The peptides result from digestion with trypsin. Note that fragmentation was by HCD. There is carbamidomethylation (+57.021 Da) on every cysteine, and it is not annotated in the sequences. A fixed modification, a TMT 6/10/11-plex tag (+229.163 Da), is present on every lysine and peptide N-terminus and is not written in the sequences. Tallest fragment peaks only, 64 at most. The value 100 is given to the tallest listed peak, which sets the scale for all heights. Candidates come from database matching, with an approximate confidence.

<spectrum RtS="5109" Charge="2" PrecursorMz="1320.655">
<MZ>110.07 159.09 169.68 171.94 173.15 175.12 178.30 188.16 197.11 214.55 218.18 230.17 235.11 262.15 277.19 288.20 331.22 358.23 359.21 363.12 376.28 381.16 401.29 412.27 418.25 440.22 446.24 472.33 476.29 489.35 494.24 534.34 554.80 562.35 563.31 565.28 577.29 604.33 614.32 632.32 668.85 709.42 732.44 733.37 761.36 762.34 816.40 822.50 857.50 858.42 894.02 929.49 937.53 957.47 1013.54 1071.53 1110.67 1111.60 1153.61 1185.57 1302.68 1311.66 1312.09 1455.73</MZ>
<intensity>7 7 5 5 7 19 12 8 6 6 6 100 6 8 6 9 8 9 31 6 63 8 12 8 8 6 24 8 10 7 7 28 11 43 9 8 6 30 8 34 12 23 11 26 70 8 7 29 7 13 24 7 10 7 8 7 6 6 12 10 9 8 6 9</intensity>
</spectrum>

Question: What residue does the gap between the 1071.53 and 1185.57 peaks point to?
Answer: The observed gap, 114.04, agrees with the residue mass of asparagine (N), 114.04.

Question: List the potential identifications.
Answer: ESWEPVNNGSGTSEDLFWK 99%

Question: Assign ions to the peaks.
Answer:
  230.17 tag ion
  761.36 b4
  376.28 y1
  562.35 y2
  632.32 b3
  359.21 b1
  604.33 a3
  822.50 y4
  733.37 a4
  446.24 b2
  709.42 y3
  858.42 b5
  1153.61 y7
  937.53 y5
  1185.57 b8
  1455.73 y11
  614.32 b3-H2O
  331.22 a1
  1311.66 y9
  418.25 a2
  929.49 a6
  957.47 b6
  1071.53 b7
  159.09 immonium W

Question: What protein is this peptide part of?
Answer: Isoform 2 of Calcium-dependent secretion activator 1 (CADPS, Q9ULU8-2, Homo sapiens), residues 973 to 991 (shared; other genes: 2).

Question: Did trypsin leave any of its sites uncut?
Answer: Count: 0.

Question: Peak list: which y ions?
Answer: y1, y2, y3, y4, y5, y7, y9 and y11.